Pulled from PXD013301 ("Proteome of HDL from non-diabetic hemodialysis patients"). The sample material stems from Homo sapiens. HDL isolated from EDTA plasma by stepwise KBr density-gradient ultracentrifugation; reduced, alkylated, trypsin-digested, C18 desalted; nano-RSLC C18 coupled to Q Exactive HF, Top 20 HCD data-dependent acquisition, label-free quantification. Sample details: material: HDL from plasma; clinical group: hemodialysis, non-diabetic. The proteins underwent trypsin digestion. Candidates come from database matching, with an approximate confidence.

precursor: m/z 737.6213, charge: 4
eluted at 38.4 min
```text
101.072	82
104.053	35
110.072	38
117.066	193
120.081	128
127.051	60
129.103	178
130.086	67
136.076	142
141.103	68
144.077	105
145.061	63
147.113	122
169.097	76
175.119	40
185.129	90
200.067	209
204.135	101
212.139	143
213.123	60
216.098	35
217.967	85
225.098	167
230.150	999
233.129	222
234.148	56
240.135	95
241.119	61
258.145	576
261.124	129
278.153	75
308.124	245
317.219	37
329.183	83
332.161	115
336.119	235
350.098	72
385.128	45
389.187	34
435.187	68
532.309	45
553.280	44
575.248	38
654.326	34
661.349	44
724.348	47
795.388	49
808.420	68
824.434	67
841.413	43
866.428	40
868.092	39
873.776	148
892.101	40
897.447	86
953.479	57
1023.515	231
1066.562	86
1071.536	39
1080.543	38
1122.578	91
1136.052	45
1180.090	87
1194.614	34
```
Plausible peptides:
  (cam)-SLAPYAQDTQEKLNHQLEGLTFQMK, probability 0.85
  something else, probability 0.15
Mass error: +0.5 ppm; Intensity explained: 61%; Cleavages seen: 14 of 24; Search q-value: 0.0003; Source protein: Apolipoprotein A-IV (APOA4, P06727); Residues: 222-246; Protein's organism: Homo sapiens; Neutral mass: 2946.456 Da
Assigned peaks: 230.150 -> a2 | 258.145 -> b2 | 117.066 -> a1 | 129.103 -> y1-H2O | 873.776 -> y22^3+ | 136.076 -> Y immonium | 261.124 -> y2-NH3 | 120.081 -> F immonium | 147.113 -> y1 | 332.161 -> APY internal | 240.135 -> b2-H2O | 185.129 -> LA internal | 1180.090 -> y20^2+ | 1066.562 -> y9 | 897.447 -> y23^3+ | 329.183 -> b3 | 101.072 -> Q immonium | 169.097 -> AP internal | 278.153 -> y2 | 141.103 -> AP-CO internal | 824.434 -> y7 | 130.086 -> y1-NH3 | 145.061 -> b1 | 953.479 -> y8 | 1136.052 -> y19-NH3^2+ | 553.280 -> y4 | 841.413 -> y21^3+ | 1071.536 -> y18-H2O^2+ | 110.072 -> H immonium | 575.248 -> PYAQD internal | 1080.543 -> y18^2+ | 104.053 -> M immonium | 654.326 -> y5 | 389.187 -> y3-NH3 | 1194.614 -> y10